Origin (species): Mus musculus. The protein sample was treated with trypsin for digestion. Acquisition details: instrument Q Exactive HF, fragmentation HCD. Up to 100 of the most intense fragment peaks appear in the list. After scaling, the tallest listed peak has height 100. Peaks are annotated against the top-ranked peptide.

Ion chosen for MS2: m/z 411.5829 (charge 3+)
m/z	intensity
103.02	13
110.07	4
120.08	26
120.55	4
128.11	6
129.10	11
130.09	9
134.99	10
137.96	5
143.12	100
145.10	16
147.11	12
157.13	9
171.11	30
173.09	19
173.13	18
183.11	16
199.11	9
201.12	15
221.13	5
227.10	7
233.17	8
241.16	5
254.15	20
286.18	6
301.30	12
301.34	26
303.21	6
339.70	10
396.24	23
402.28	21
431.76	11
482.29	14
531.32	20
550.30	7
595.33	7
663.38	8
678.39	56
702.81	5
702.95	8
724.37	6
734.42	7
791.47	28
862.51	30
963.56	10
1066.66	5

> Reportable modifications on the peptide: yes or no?
No, none to report.

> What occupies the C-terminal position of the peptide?
Lysine, symbol K.

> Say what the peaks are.
147.11  y1
303.21  y2
402.28  y3
531.32  y4
678.39  y5
339.70  y5++
791.47  y6
396.24  y6++
862.51  y7
431.76  y7++
963.56  y8
482.29  y8++
171.11  b2
129.10  y1-H2O
130.09  y1-NH3
143.12  a2
145.10  internal-TA-CO
173.09  internal-TA
173.13  internal-VT-CO
183.11  internal-VT-H2O
201.12  internal-VT
286.18  internal-TAL
120.08  imm. F

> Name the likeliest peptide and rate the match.
GLVTALFEVRK
How sure: 99%
Also possible: none close